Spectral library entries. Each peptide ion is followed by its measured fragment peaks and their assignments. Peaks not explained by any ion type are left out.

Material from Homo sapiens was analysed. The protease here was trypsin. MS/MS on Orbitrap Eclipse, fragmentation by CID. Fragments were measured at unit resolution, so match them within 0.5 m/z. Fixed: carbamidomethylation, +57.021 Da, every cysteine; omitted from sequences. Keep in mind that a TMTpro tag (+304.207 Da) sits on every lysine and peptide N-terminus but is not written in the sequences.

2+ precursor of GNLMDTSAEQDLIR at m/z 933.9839
peak 401.30 I=22 y3
peak 402.32 I=4 y3+i
peak 476.32 I=11 b2
peak 516.30 I=4 y4
peak 561.42 I=9 a3
peak 589.35 I=18 b3
peak 590.39 I=7 b3+i
peak 627.32 I=4 y5-NH3
peak 644.38 I=20 y5
peak 645.34 I=9 y5+i
peak 720.43 I=22 b4
peak 721.50 I=8 b4+i
peak 773.45 I=5 y6
peak 818.42 I=5 b5-NH3
peak 827.43 I=4 y7-NH3
peak 835.46 I=100 b5
peak 836.44 I=40 b5+i
peak 844.44 I=6 y7
peak 925.29 I=15 precursor-H2O²⁺
peak 1014.55 I=3 y9-H2O
peak 1023.51 I=7 b7
peak 1024.48 I=5 b7+i
peak 1032.53 I=99 y9
peak 1033.54 I=58 y9+i
peak 1094.55 I=9 b8
peak 1095.49 I=6 b8+i
peak 1147.52 I=18 y10
peak 1148.53 I=15 y10+i
peak 1223.60 I=21 b9
peak 1224.54 I=11 b9+i
peak 1278.58 I=19 y11
peak 1279.58 I=16 y11+i
peak 1351.61 I=5 b10
peak 1391.70 I=9 y12
peak 1392.60 I=6 y12+i
peak 1466.68 I=29 b11
peak 1467.69 I=23 b11+i
peak 1505.82 I=6 y13
peak 1506.74 I=5 y13+i
peak 1562.73 I=5 b12-NH3
peak 1563.75 I=4 b12-NH3+i
peak 1579.74 I=5 b12
peak 1692.78 I=9 b13
Probability correct: 99%

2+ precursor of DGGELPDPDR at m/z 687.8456
peak 370.13 I=2 y3-NH3
peak 387.19 I=59 y3
peak 388.16 I=6 y3+i
peak 420.24 I=7 b1
peak 506.25 I=3 a3
peak 582.21 I=3 y5-NH3
peak 599.21 I=2 y5
peak 663.41 I=14 b4
peak 664.38 I=4 b4+i
peak 678.61 I=14 precursor-H2O²⁺
peak 712.36 I=10 y6
peak 713.32 I=2 y6+i
peak 776.45 I=11 b5
peak 955.45 I=8 y9
peak 956.49 I=2 y9+i
peak 988.47 I=100 b7
peak 989.54 I=15 b7+i
peak 1200.55 I=10 b9
Probability correct: 99%